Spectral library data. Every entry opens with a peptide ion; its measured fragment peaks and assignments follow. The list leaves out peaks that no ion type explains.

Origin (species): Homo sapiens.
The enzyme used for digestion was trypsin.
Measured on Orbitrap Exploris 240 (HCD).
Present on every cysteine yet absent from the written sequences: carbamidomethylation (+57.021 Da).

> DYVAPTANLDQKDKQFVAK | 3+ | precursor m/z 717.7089
101.071 : 2 immonium Q
120.081 : 4 immonium F
129.102 : 19 y1-H2O
130.086 : 4 y1-NH3
136.075 : 16 immonium Y
141.101 : 3 internal-AP-CO
147.113 : 8 y1
169.097 : 3 internal-AP
171.112 : 7 internal-VA
181.097 : 4 internal-PT-H2O
199.107 : 6 internal-PT
200.138 : 3 y2-H2O
218.149 : 11 y2
228.132 : 3 internal-NL
251.102 : 100 a2
252.134 : 5 internal-APT-H2O
270.143 : 4 internal-APT
279.097 : 83 b2
317.217 : 5 y3
360.153 : 2 b3-H2O
378.165 : 30 b3
384.188 : 6 internal-PTAN
449.202 : 3 b4
464.284 : 5 y4
503.295 : 3 internal-KQFV
612.293 : 7 internal-PTANLD
720.434 : 4 y6
744.391 : 6 y13-NH3 2+
752.909 : 3 y13 2+
803.431 : 9 y14 2+
835.457 : 4 y7
842.946 : 4 y15-H2O 2+
843.452 : 12 y15-NH3 2+
851.958 : 39 y15 2+
852.459 : 51 y15 2+ isotope
887.479 : 24 y16 2+
937.013 : 8 y17 2+
1074.601 : 3 y9-NH3
1091.610 : 3 y9
1206.646 : 4 y10
Probability correct: 99%

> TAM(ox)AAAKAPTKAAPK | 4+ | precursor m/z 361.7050
104.053 : 6 immonium M
129.102 : 100 y1-H2O
130.086 : 11 y1-NH3
145.097 : 37 a2
147.113 : 23 y1
155.082 : 19 b2-H2O
173.092 : 10 b2
226.156 : 14 y2-H2O
240.134 : 18 internal-AAP
244.166 : 37 y2
290.118 : 6 internal-AM(ox)A
327.203 : 7 internal-PTK
342.213 : 6 internal-AAAK
356.724 : 10 y7 2+
386.243 : 10 y4
469.279 : 10 internal-PTKAA
491.804 : 5 y10 2+
527.328 : 6 y11 2+
527.825 : 6 y11 2+ isotope
562.844 : 16 y12 2+
615.383 : 6 y6
712.435 : 25 y7
783.478 : 14 y8
Probability correct: 99%

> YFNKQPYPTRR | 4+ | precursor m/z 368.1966
112.087 : 5 immonium R-NH3
120.081 : 64 immonium F
136.075 : 100 immonium Y
175.118 : 32 y1
226.118 : 7 internal-QP
233.128 : 12 internal-PY-CO
234.123 : 13 internal-FN-CO
235.123 : 4 internal-FN-CO isotope
243.145 : 5 internal-NK
261.124 : 3 internal-PY
262.117 : 4 internal-FN
263.816 : 3 y6 3+
265.163 : 14 y4 2+
283.143 : 12 a2
338.183 : 4 y5-NH3 2+
346.697 : 7 y5 2+
355.205 : 3 internal-PTR
395.221 : 33 y6 2+
450.247 : 3 y7-H2O 2+
450.738 : 15 y7-NH3 2+
459.249 : 4 y7 2+
512.295 : 10 y4-NH3
518.267 : 6 internal-FNKQ
523.298 : 7 y8 2+
529.319 : 10 y4
571.806 : 3 y9-NH3 2+
580.314 : 7 y9 2+
789.431 : 4 y6
Probability correct: 99%